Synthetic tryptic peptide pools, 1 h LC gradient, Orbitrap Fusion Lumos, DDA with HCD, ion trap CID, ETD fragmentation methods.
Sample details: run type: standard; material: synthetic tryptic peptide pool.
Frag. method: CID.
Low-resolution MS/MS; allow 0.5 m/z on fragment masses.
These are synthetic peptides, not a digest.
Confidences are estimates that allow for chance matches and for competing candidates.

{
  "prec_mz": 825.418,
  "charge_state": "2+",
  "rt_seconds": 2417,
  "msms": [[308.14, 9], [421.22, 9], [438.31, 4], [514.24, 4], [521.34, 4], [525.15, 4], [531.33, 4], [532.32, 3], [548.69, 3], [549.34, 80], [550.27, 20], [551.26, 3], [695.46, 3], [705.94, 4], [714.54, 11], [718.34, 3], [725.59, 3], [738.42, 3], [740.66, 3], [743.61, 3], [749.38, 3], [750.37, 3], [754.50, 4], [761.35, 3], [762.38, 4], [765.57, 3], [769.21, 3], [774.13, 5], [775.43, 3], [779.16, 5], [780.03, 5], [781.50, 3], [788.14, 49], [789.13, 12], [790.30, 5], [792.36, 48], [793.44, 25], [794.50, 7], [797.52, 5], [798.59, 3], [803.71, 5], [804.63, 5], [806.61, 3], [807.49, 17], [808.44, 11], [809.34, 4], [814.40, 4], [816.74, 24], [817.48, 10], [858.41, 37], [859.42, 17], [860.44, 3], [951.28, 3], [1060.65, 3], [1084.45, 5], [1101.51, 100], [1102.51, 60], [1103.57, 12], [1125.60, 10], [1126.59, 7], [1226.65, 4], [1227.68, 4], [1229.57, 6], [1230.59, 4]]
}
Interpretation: GHLLQPPDPGLTSNFG (very strong)
Modifications: none | Chemical formula: C74H112N20O23 | Explained intensity: 74% | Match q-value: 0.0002 | Precursor neutral mass: 1648.821 Da | Order not fixed by the main ion series: G1-L3, P6-D8, G10-L11, S13-N14, F15-G16
Identified fragments: 308.14 = b3, 421.22 = b4, 521.34 = a5, 525.15 = y5, 531.33 = b5-H2O, 549.34 = b5, 550.27 = b5 M+1, 695.46 = y7, 714.54 = b14^2, 775.43 = y8-NH3, 788.14 = b15^2 or y15-H2O^2, 792.36 = y8, 793.44 = y8 M+1, 816.74 = prec-H2O^2, 858.41 = b8, 859.42 = b8 M+1, 1084.45 = y11-NH3, 1101.51 = y11, 1102.51 = y11 M+1, 1125.60 = b11, 1126.59 = b11 M+1, 1226.65 = b12, 1227.68 = b12 M+1, 1229.57 = y12, 1230.59 = y12 M+1